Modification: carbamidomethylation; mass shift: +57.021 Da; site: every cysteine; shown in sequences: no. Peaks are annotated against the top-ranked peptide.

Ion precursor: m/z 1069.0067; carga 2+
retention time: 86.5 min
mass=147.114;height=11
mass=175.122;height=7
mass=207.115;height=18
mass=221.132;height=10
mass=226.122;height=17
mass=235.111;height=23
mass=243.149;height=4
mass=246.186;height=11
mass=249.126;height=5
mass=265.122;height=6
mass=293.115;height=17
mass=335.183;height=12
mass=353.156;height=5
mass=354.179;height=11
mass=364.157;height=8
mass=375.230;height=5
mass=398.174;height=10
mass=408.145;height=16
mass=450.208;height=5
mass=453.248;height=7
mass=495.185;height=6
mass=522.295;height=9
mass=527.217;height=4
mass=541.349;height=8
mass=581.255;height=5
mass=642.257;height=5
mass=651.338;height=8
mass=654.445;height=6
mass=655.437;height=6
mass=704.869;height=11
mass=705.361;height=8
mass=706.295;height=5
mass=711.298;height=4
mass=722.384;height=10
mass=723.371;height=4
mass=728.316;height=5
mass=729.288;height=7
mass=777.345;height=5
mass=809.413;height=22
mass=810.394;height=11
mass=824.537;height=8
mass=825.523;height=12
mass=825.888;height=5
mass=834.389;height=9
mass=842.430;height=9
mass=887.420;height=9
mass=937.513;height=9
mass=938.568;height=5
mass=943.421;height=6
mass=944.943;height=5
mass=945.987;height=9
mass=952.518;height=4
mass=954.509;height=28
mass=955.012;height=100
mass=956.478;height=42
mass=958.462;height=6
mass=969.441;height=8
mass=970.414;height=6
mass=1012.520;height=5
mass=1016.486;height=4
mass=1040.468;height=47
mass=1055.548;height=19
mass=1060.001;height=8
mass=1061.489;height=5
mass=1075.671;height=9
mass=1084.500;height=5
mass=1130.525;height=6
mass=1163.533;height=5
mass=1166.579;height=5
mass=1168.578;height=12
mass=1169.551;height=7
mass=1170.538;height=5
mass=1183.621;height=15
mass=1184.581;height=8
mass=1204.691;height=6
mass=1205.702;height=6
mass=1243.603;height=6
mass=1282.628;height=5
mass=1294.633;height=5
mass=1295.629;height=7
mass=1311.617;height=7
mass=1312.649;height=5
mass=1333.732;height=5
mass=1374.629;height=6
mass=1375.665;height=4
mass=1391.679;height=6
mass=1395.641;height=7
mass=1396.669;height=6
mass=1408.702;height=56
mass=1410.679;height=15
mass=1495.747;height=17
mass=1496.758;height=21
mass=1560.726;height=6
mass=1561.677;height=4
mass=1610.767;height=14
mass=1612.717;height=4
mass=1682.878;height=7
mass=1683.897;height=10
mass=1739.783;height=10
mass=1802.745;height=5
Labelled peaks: 147.114 [y1] | 207.115 [a2] | 235.111 [b2] | 246.186 [y2] | 354.179 [internal-PQQ] | 375.230 [y3] | 398.174 [b3] | 408.145 [internal-YED] | 453.248 [internal-PQQV] | 522.295 [y4] | 527.217 [b4] | 642.257 [b5] | 651.338 [y5] | 704.869 [y12++] | 705.361 [y6-NH3] | 722.384 [y6] | 729.288 [b6] | 809.413 [y7] | 943.421 [y16-NH3++] | 956.478 [y8] | 1055.548 [y9] | 1060.001 [parent-H2O++] | 1166.579 [y10-NH3] | 1183.621 [y10] | 1294.633 [y11-NH3] | 1295.629 [y11-NH3 iso1] | 1391.679 [y12-NH3] | 1408.702 [y12] | 1495.747 [y13] | 1496.758 [y13 iso1] | 1610.767 [y14] | 1739.783 [y15]
Best candidate: AYYEDSPQQVFSAEFEVK - confident
Elemental formula: C98H137N21O33
Precursor mass error: +14.1 ppm
Bonds covered: 15 of 17
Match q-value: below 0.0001
Organism: Bos taurus

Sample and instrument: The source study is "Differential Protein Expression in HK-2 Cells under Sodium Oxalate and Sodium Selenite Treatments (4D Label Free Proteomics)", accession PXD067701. Derived from Homo sapiens. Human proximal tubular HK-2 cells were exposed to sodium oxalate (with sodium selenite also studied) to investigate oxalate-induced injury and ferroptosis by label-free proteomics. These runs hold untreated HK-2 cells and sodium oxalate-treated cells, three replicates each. Experimental condition: strain: HK-2; material: cells; treatment: sodium oxalate. Peptides were produced with trypsin as the protease. Instrument and fragmentation method: Q Exactive, HCD.